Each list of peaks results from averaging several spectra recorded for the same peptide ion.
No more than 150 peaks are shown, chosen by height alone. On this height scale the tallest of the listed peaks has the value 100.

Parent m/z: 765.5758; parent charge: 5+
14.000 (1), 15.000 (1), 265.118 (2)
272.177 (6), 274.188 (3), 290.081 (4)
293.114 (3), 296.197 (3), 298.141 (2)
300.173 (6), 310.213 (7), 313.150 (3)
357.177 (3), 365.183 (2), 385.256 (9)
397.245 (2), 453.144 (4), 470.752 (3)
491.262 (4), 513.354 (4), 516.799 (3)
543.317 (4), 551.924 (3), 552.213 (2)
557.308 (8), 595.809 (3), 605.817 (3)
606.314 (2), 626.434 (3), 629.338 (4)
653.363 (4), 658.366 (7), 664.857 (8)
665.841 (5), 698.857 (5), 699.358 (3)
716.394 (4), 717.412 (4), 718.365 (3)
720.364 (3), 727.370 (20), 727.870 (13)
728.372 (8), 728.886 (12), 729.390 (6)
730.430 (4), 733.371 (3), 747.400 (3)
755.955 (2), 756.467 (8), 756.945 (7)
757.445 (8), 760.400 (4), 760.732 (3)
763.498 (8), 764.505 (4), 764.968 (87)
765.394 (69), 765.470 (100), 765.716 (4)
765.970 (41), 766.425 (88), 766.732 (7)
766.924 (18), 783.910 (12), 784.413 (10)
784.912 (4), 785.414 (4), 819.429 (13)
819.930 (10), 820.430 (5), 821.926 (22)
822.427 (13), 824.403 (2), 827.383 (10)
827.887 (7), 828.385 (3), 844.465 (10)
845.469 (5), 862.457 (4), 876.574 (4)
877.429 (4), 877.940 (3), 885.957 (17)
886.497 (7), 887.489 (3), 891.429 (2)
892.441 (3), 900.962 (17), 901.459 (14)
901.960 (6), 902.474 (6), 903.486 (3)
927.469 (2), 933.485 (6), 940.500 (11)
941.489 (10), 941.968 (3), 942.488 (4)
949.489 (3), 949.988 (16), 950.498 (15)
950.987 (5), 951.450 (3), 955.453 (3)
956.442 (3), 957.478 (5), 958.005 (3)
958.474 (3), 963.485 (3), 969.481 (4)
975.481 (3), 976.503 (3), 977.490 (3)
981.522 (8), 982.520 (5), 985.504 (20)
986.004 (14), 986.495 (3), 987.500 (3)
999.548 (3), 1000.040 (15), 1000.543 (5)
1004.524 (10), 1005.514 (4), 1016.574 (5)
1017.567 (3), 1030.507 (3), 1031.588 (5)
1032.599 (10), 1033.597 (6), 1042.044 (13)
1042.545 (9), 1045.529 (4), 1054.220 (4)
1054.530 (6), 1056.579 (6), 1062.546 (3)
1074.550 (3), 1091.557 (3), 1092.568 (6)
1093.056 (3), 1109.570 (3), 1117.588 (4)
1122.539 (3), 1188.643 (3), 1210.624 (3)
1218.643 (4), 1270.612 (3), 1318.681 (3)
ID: VC(cam)EYIAETSAHDKTASFLYALGWTQHSVGAQNIR
Conf.: probable
Bond coverage: 12 of 33; From protein: Formate dehydrogenase-O major subunit (fdoG, P32176); Taxon: Escherichia coli; Order taken from the database: V1-Y4, I5-A15, S16-L18, S27-V28, G29-R34
Interpreted peaks: int(C(cam)EY) 453.144, y9^2 491.262, b4 552.213, y11^2 605.817, y11^2 isotope 606.314, y6 658.366, y12^2 698.857, y12^2 isotope 699.358, y13-H2O^2 718.365, y13^2 727.370, y13^2 isotope 727.870, y13^2 2nd isotope 728.372, y14^2 783.910, y14^2 isotope 784.413, y14^2 2nd isotope 784.912, y14^2 3rd isotope 785.414, y15^2 819.429, y15^2 isotope 819.930, y15^2 2nd isotope 820.430, y8 844.465, y8 isotope 845.469, y16-NH3^2 892.441, y16^2 900.962, y16^2 isotope 901.459, y16^2 2nd isotope 901.960, y16^2 3rd isotope 902.474, y9 981.522, y9 isotope 982.520, y19^2 1074.550, y30^3 1091.557, y10-NH3 1092.568, y10 1109.570, y11 1210.624

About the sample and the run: Source species: Escherichia coli. Ions fragmented via HCD.